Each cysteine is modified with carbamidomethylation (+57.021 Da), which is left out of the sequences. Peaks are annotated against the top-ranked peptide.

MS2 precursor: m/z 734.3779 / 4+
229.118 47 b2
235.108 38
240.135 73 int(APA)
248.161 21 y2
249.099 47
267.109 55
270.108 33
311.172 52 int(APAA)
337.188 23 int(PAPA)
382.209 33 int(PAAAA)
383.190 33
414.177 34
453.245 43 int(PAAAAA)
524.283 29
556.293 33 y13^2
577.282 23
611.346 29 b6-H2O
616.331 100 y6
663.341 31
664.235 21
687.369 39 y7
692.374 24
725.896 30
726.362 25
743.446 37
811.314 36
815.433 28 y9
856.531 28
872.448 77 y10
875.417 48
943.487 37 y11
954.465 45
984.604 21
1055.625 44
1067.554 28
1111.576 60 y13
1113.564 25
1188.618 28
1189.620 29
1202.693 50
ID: N(deam)LITSVSSGAGSGPAPAAAAAAPAAGGAAPAAETK
ID confidence: weak, 45%

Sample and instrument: Species in the dataset: Caenorhabditis elegans and Homo sapiens. Digestion protease: trypsin. The instrument was Q Exactive HF, and the fragmentation method was HCD.